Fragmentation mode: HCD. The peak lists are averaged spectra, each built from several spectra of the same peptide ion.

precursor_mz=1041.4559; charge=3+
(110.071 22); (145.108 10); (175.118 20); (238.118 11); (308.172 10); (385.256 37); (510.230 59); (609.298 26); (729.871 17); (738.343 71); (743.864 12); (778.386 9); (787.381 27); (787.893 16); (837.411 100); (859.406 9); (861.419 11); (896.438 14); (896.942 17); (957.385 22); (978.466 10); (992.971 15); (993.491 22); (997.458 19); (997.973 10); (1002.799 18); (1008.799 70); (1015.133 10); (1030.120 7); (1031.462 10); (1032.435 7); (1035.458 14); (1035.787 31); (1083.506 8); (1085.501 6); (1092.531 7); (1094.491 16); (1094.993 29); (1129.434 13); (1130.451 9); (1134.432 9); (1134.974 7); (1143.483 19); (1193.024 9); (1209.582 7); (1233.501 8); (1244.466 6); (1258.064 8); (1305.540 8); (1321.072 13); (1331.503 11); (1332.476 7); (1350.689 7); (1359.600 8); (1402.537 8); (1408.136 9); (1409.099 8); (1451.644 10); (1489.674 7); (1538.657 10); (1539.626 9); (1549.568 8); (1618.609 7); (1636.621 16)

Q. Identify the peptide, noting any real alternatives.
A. (itraq4)-YSDVEVPASVTGHSFASDGDSGTC(cam)S(ph)PLR (0.85); alternatively (itraq4)-YSDVEVPASVTGHSFASDGDS(ph)GTC(cam)SPLR (0.10); alternatively (itraq4)-YSDVEVPASVTGHSFASDGDSGT(ph)C(cam)SPLR (0.05)
The peaks do not settle the modification site.

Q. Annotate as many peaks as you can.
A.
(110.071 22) imm. H; (145.108 10) intact tag; (175.118 20) y1; (238.118 11) ?; (308.172 10) b1; (385.256 37) y3; (510.230 59) b3; (609.298 26) b4; (729.871 17) ?; (738.343 71) b5; (743.864 12) b13^2; (778.386 9) b14-18^2; (787.381 27) b14^2; (787.893 16) b14^2 13C; (837.411 100) b6; (859.406 9) y8-98; (861.419 11) ?; (896.438 14) b16^2; (896.942 17) b16^2 13C; (957.385 22) y8; (978.466 10) ?; (992.971 15) ?; (993.491 22) ?; (997.458 19) b18^2; (997.973 10) b18^2 13C; (1002.799 18) ?; (1008.799 70) precursor-98^3; (1015.133 10) ?; (1030.120 7) ?; (1031.462 10) y10-98; (1032.435 7) ?; (1035.458 14) precursor-18^3; (1035.787 31) precursor-17^3; (1083.506 8) b20^2; (1085.501 6) ?; (1092.531 7) b9; (1094.491 16) y22-98^2; (1094.993 29) y22-98^2 13C; (1129.434 13) y10; (1130.451 9) y10 13C; (1134.432 9) ?; (1134.974 7) y22-17^2; (1143.483 19) y22^2; (1193.024 9) y23^2; (1209.582 7) ?; (1233.501 8) y12-98; (1244.466 6) y11; (1258.064 8) y25-98^2; (1305.540 8) ?; (1321.072 13) ?; (1331.503 11) y12; (1332.476 7) ?; (1350.689 7) ?; (1359.600 8) ?; (1402.537 8) y13; (1408.136 9) ?; (1409.099 8) b26-18^2; (1451.644 10) y14-98; (1489.674 7) ?; (1538.657 10) y15-98; (1539.626 9) ?; (1549.568 8) y14; (1618.609 7) y15-18; (1636.621 16) y15